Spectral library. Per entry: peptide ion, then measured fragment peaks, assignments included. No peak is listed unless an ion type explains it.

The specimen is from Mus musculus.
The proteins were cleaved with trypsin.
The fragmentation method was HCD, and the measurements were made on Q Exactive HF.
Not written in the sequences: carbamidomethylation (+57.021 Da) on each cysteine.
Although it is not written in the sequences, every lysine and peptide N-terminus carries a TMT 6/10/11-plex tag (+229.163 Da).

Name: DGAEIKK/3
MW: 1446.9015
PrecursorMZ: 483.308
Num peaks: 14
230.170 100 whole tag
345.197 29 b1
376.276 31 y1
402.219 8 b2
423.813 7 y3^2
445.261 9 a3
473.256 15 b3
536.824 6 b6^2
552.363 37 y6^2
574.303 11 a4
602.298 43 b4
687.388 6 a5
715.382 16 b5
733.533 4 y2
Assignment confidence: high, 99%

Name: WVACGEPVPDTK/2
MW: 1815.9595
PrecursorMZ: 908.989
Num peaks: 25
230.170 100 whole tag
284.124 4 internal-GEP
376.275 17 y1
388.254 17 a1
416.249 49 b1
477.323 64 y2
487.323 9 a2
515.318 35 b2
586.355 21 b3
689.403 73 y4
718.391 7 a4
746.385 12 b4
785.389 9 b5-18
788.471 4 y5
803.406 13 b5
885.523 26 y6
904.454 16 a6
932.449 39 b6
1029.502 10 b7
1071.589 5 y8
1100.576 7 a8
1128.571 14 b8
1231.617 4 y9
1302.653 8 y10
1340.649 7 b10
Assignment confidence: high, 99%

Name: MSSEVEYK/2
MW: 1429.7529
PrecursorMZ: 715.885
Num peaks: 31
102.055 2 imm E
136.076 6 imm Y
229.118 2 internal-EV
230.170 100 whole tag
286.103 3 internal-SSE-18
304.114 3 internal-SSE
333.216 17 a1
361.210 22 b1
376.276 31 y1
403.182 2 internal-SSEV
420.247 4 a2
448.243 13 b2
507.280 5 a3
517.264 3 b3-18
535.275 10 b3
539.339 31 y2
636.322 14 a4
646.307 2 b4-18
650.370 3 y3-18
664.317 42 b4
668.382 20 y3
735.391 6 a5
763.386 25 b5
767.449 11 y4
864.433 6 a6
892.428 29 b6
896.491 5 y5
983.526 6 y6
1027.497 5 a7
1055.491 7 b7
1070.557 13 y7
Assignment confidence: high, 99%